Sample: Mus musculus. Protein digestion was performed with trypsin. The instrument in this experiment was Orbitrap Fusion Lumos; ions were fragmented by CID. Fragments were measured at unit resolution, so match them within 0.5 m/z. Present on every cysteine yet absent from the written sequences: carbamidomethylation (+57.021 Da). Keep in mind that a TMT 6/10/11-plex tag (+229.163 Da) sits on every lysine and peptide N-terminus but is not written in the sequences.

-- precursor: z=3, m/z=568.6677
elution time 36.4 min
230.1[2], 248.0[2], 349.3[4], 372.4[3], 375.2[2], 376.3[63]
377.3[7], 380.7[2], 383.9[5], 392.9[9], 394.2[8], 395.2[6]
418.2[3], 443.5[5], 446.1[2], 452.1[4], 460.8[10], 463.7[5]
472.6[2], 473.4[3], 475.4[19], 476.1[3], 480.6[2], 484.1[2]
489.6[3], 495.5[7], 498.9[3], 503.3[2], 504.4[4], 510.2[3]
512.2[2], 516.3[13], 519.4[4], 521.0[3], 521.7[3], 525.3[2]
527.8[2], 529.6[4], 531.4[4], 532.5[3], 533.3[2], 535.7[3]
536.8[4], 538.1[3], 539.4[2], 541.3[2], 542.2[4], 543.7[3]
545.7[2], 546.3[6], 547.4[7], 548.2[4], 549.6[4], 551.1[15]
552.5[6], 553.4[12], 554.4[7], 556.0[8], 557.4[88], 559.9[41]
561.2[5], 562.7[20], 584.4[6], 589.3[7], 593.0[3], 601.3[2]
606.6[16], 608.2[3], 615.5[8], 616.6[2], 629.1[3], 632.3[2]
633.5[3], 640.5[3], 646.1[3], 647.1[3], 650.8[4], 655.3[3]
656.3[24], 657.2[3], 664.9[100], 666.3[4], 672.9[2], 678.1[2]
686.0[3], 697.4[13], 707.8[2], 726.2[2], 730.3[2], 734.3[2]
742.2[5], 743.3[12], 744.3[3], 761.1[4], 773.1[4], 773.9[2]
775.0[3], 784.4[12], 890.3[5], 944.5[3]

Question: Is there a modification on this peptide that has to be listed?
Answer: No, nothing to report.

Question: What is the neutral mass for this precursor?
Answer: Neutral mass = 3 × (m/z − 1.00728) = 1702.981 Da.

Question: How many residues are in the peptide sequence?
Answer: Number of residues: 11.

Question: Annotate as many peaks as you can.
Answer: 376.3 [y1], 377.3 [y1+i], 392.9 [b5^2], 460.8 [y6^2], 475.4 [y2], 562.7 [prec-18^3], 584.4 [b3], 589.3 [y3], 656.3 [b10-18^2 or b10-17^2], 664.9 [b10^2], 697.4 [b4], 784.4 [b5], 944.5 [b6]

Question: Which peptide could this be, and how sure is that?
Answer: LLQLSCNGNVK
Conf.: secure
Alternative assignments: -

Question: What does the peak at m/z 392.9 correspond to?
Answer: m/z 392.9 represents b5^2, namely the first 5 residues (LLQLS), charge 2+.